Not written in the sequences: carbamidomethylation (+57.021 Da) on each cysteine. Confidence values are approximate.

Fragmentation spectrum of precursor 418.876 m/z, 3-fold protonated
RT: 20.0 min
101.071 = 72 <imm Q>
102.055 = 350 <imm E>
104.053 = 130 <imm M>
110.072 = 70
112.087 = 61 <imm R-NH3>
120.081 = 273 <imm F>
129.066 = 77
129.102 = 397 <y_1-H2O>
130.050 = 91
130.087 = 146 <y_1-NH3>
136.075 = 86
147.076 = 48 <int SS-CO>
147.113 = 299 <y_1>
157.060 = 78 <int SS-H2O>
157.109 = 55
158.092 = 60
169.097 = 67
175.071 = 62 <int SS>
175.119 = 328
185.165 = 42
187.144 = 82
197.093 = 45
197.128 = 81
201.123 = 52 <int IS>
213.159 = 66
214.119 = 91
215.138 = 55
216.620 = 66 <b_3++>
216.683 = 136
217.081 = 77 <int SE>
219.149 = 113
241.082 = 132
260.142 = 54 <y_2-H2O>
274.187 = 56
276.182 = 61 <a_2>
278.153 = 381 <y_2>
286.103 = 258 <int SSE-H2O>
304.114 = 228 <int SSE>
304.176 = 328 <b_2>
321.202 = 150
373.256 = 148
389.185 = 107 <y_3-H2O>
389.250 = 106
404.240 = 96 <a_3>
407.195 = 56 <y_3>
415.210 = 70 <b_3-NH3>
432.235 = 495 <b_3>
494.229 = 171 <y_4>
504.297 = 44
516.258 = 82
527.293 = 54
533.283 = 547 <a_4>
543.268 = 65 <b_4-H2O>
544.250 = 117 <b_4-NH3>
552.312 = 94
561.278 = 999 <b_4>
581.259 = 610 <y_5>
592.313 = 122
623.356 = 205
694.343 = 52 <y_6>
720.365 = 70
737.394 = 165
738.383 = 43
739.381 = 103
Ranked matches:
- RFQEISSEMK (firm, 99%)
Modifications: none
Elemental formula: C53H87N15O18S
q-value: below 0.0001
Order not shown by the fragments: R1-F2

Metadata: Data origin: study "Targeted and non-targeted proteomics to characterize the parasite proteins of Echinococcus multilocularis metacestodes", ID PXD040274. The sample material stems from Echinococcus multilocularis. Recorded for this sample: material: metacestode vesicle tissue; method: nanoLC C18, Q Exactive, data-dependent label-free. The sample was digested using trypsin. Fragment ions were generated by HCD.